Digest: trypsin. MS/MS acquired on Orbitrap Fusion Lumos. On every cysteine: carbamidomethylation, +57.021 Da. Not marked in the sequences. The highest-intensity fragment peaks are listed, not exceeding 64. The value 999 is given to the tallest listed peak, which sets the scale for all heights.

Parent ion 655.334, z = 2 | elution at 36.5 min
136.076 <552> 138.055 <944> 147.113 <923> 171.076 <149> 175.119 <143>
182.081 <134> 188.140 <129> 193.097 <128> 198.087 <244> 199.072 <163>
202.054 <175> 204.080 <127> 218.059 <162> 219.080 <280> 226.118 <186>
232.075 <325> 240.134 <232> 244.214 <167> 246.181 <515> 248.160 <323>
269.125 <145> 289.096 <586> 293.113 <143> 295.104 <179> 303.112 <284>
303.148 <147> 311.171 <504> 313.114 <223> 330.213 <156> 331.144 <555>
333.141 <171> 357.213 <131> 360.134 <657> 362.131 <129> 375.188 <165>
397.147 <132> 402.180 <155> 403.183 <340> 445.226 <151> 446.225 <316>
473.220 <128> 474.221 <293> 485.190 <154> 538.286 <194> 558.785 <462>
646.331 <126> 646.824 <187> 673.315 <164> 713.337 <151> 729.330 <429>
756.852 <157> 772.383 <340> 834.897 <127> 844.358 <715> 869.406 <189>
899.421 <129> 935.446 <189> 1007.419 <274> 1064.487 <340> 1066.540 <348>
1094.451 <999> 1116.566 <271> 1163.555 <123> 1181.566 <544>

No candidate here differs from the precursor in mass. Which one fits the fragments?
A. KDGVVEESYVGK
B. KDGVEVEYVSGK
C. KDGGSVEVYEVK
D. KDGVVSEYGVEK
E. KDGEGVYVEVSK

C, that is, KDGGSVEVYEVK.

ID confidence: confident
Peaks accounted for:
- Imm-Y, 136.076
- y1, 147.113
- b2-H2O, 226.118
- y2, 246.181
- y3-H2O, 357.213
- y6-NH3^2, 375.188
- y4, 538.286
- prec-H2O^2, 646.331
- prec-NH3^2, 646.824
- b7, 673.315
- b8, 772.383
- b9, 935.446
- b10, 1064.487
- y10, 1066.540
- b11, 1163.555
- y11, 1181.566